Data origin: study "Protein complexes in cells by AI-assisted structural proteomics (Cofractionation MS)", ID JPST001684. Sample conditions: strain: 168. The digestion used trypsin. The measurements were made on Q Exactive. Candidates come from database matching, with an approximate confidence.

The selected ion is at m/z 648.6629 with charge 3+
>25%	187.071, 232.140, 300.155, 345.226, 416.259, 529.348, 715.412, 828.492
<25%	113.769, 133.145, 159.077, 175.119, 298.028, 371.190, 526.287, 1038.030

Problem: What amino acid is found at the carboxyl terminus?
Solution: R (arginine).

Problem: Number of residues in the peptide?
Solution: 19 residues in total.

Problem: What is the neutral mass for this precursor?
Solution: Evaluating 3 × (m/z − 1.00728) gives 1942.967 Da.

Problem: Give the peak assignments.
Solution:
- 175.119: y1+ +R
- 232.140: y2+ +G
- 345.226: y3+ +L
- 416.259: y4+ +A
- 529.348: y5+ +L
- 715.412: y7+ +GE
- 828.492: y8+ +L
- 187.071: b2+ +GE
- 300.155: b3+ +I
- 159.077: a2+
- 371.190: GELA internal

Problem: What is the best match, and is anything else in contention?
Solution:
* GEILADGPSM[Oxidation]ELGELALGR: confident

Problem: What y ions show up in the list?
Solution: y1, y2, y3, y4, y5, y7 and y8.

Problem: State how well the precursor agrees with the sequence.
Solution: The calculated m/z comes out at 648.6629, for an error of -0.1 ppm.

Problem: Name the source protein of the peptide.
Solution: DNA-directed RNA polymerase subunit beta (rpoB, P37870), residues 739 to 757.

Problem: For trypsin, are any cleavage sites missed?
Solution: It has none.